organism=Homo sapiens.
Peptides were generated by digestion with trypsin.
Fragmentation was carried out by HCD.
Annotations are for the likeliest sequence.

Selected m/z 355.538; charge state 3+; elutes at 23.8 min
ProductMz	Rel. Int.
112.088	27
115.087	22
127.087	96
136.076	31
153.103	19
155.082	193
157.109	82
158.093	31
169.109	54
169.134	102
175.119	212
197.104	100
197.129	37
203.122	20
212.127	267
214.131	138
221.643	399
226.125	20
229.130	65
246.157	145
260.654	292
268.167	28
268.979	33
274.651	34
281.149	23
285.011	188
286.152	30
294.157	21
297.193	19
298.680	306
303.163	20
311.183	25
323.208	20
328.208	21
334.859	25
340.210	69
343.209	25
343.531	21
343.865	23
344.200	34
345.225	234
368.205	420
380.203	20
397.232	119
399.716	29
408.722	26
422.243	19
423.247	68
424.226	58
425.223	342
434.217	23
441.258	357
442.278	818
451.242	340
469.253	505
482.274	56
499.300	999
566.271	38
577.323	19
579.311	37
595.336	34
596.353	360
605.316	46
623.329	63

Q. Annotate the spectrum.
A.
y1 +R: 175.119
y2 +A: 246.157
y3 +V: 345.225
y4 +P: 442.278
y4^2: 221.643
y5 +G: 499.300
y6 +P: 596.353
y6^2: 298.680
b2 +RG: 214.131
b3 +P: 311.183
b4 +G: 368.205
b5 +T: 469.253
b7 +PG: 623.329
y1-H2O: 157.109
y1-NH3: 158.093
y2-NH3: 229.130
y5-NH3: 482.274
b2-NH3: 197.104
b3-NH3: 294.157
b5-H2O: 451.242
b5-H2O^2: 226.125
b6-H2O^2: 274.651
b7-H2O: 605.316
b7-H2O^2: 303.163
a4: 340.210
a5: 441.258
a7: 595.336
internal GP-CO: 127.087
internal GP: 155.082
internal PV-CO: 169.134
internal PV: 197.129
internal PVA: 268.167
internal PGPVA: 422.243
imm(R-NH3): 112.088

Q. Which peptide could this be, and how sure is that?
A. RGPGTPGPVAR (0.99)

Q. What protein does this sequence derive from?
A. ADP-ribosylation factor-like protein 6-interacting protein 6 (ARL6IP6, Q8N6S5), residues 15 to 25.

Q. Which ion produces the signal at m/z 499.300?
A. The m/z 499.300 peak is y5, meaning the last 5 residues (GPVAR), charge 1+.

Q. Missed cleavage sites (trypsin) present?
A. 1, C-terminal to R1.

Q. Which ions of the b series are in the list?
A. b2, b3, b4, b5 and b7.